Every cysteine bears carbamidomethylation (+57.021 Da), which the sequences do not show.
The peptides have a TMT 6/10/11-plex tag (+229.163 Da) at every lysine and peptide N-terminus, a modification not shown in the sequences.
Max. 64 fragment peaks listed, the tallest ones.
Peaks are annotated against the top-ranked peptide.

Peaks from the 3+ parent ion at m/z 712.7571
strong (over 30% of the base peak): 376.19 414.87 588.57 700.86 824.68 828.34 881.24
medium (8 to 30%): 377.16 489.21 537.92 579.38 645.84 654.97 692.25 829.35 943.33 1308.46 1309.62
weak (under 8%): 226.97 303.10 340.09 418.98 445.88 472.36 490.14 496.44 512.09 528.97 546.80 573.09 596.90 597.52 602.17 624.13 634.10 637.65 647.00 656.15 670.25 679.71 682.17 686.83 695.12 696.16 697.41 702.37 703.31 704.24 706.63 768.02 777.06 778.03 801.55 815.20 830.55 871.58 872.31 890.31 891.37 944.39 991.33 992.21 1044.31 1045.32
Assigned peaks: 376.19 -> y1, 489.21 -> y2, 602.17 -> y3, 828.34 -> y5, 414.87 -> y5++, 943.33 -> y6, 1044.31 -> y7, 573.09 -> y8++, 890.31 -> b6, 991.33 -> b7, 546.80 -> b8++, 1308.46 -> b10, 654.97 -> b10++, 703.31 -> b11++, 824.68 -> b13++, 881.24 -> b14++, 537.92 -> b8-H2O++, 588.57 -> b9-H2O++, 645.84 -> b10-H2O++, 377.16 -> y1 13C, 490.14 -> y2 13C, 829.35 -> y5 13C, 944.39 -> y6 13C
Shortlist:
- YGLTLLTTTDPELIK | 99%
Formula: C93[13C]8H168N18[15N]2O29 | Monoisotopic mass: 2135.2495 Da | Precursor error: -0.0 ppm | Share of listed intensity explained: 68% | Bonds covered: 9 of 14 | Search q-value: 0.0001 | Precursor neutral mass: 2135.249 Da

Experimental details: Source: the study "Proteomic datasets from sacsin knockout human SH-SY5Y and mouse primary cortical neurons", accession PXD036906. Sample source (organism): Mus musculus. Digestion of the proteins employed trypsin. Fragmentation used: CID. Fragment tolerance: 0.5 m/z.